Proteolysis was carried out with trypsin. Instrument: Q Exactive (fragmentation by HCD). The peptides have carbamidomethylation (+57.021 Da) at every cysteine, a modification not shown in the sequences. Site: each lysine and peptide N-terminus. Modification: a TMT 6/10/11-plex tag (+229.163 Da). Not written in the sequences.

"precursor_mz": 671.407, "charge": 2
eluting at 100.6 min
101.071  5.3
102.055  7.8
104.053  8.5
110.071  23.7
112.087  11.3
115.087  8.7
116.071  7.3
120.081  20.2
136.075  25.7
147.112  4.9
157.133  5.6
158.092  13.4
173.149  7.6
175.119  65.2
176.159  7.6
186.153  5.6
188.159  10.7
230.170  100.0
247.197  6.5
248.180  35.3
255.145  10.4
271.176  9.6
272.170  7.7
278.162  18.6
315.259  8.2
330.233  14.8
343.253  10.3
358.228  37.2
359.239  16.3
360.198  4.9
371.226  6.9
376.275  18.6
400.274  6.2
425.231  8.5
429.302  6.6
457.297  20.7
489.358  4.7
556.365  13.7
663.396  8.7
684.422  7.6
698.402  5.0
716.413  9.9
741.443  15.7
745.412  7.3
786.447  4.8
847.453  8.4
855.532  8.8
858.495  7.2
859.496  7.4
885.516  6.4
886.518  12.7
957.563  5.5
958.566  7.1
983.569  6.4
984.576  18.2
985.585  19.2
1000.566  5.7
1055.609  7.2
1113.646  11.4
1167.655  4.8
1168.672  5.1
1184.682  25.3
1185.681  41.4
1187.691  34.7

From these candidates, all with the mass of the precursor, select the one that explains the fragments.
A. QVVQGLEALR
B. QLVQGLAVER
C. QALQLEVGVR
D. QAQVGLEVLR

A = QVVQGLEALR. Counting the matched b and y ions gives 11 for A, 3 for B, 3 for C and 3 for D.

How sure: 99%
Explained peaks: 101.071 -> Imm-Q; 102.055 -> Imm-E; 112.087 -> Imm-R-NH3; 158.092 -> y1-NH3; 175.119 -> y1; 230.170 -> cleaved tag; 271.176 -> y2-NH3; 330.233 -> a1; 358.228 -> b1; 359.239 -> y3; 429.302 -> a2; 457.297 -> b2; 556.365 -> b3; 684.422 -> b4; 741.443 -> b5; 786.447 -> y7; 885.516 -> y8; 983.569 -> b7; 984.576 -> y9; 985.585 -> y9 M+1